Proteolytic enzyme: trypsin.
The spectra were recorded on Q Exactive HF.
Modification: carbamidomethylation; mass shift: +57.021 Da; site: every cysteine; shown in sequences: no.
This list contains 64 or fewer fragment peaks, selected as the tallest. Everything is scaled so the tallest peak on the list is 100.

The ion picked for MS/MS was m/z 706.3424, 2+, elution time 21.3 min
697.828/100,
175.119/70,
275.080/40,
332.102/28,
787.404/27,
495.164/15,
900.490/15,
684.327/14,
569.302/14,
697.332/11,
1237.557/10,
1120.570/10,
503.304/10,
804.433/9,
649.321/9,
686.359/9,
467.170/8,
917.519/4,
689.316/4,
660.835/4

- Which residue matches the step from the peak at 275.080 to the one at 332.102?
  The match is glycine (G): gap 57.022, residue mass 57.021.

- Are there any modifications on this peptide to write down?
  No.

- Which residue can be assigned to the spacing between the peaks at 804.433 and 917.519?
  The residue mass of leucine or isoleucine (L/I) is 113.084, which matches the gap of 113.086.

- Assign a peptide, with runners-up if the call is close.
  NCGYLTAETARR
Posterior probability: 99%
Next best: none

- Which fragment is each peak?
  y1: 175.119
b2: 275.080
b3: 332.102
a4: 467.170
b4: 495.164
y4: 503.304
y10++: 569.302
y11++: 649.321
y6-NH3: 686.359
p-H2O++: 697.332
p-NH3++: 697.828
y7-NH3: 787.404
y7: 804.433
y8-NH3: 900.490
y8: 917.519
y10-NH3: 1120.570
b11: 1237.557

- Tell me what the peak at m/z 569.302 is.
  Assignment for m/z 569.302: y10++, i.e. the last 10 residues (GYLTAETARR), charge 2+.

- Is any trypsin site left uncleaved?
  The count is 1, after R11.

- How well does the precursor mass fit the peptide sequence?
  Theory gives m/z 706.3410; the error is then +2.0 ppm.